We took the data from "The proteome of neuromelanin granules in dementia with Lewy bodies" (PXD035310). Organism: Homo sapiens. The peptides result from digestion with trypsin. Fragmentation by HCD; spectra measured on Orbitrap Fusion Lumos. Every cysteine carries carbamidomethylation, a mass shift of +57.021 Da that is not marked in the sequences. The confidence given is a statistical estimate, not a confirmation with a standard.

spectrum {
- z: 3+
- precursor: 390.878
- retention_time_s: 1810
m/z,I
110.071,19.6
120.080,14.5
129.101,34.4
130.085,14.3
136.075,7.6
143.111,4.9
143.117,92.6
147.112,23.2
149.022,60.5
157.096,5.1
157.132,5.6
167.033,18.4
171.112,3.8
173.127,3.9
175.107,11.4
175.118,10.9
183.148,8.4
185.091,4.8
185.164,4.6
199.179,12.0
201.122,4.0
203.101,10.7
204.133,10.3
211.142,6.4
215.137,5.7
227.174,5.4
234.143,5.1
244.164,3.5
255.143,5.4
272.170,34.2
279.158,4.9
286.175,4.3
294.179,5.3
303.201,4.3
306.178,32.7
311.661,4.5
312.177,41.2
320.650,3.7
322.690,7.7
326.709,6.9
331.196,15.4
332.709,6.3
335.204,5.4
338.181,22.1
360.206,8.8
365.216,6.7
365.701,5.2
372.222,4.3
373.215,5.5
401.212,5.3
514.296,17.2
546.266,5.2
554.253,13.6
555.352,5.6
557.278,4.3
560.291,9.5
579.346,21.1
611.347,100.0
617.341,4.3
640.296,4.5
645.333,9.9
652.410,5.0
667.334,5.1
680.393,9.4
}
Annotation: 147.112 y_1; 244.164 y_2; 372.222 y_3; 201.122 b_2; 129.101 y_1-H2O; 130.085 y_1-NH3; 173.127 a_2
Leading candidate: SLLAPEMGQPK
Estimated confidence: 70%
Alternative assignments: none close